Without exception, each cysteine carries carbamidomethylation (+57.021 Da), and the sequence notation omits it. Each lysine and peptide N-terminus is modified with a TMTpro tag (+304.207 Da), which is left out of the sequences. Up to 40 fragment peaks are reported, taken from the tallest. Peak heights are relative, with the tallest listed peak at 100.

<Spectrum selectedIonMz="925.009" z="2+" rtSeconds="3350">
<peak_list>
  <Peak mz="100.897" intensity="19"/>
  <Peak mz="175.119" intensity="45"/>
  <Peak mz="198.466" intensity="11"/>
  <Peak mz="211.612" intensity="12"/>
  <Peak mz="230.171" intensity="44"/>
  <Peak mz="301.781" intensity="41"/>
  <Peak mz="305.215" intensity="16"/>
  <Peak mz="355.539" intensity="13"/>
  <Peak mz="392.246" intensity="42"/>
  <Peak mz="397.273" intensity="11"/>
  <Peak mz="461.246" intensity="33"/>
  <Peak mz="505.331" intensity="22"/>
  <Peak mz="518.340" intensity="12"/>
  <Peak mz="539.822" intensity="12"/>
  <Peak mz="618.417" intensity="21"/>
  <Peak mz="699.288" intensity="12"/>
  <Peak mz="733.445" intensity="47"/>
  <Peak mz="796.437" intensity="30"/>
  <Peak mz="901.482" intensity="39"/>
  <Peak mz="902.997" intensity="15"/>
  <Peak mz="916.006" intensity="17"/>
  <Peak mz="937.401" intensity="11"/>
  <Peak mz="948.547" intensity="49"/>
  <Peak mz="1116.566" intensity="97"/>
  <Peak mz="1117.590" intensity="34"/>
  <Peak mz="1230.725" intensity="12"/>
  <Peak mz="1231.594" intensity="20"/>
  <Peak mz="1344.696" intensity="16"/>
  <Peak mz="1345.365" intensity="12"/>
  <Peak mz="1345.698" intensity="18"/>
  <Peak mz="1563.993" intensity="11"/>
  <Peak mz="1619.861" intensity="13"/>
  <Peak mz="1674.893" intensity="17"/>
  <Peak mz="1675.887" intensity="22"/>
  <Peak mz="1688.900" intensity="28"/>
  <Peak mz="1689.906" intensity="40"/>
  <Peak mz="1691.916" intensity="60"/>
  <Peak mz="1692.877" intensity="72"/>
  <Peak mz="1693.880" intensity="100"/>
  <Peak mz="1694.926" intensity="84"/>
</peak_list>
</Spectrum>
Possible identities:
1) SLLDTNPTIESQAR - 0.90
Modifications: only the fixed ones
Calculated monoisotopic mass: 1847.9913 Da
Cleavages seen: 7 of 13
Precursor neutral mass: 1848.003 Da
Peak labels: {"y1": 175.119, "y4": 461.246, "y8": 901.482, "y10": 1116.566, "y11": 1231.594, "y12": 1344.696, "b1": 392.246, "b2": 505.331, "b3": 618.417, "b4": 733.445, "b6": 948.547, "b13": 1674.893, "precursor-18^2": 916.006, "whole tag": 305.215, "y12 M+1": 1345.698, "b13 M+1": 1675.887}

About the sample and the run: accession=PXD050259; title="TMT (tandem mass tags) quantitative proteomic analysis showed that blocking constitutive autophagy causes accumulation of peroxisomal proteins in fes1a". Origin (species): Arabidopsis thaliana. The study asks how autophagy contributes to acquired thermotolerance in Arabidopsis lacking the HSP70 co-chaperone FES1a. atg7 and atg7 fes1a seedlings were heat-acclimated, exposed to lethal heat stress and allowed to recover for 24 h, with unstressed seedlings as controls, in three biological replicates. Proteomes were compared by TMT quantitative proteomics. Sample conditions: material: seedlings; medium: MS solid medium. Proteolysis was carried out with trypsin. Instrument: Q Exactive HF (fragmentation by HCD).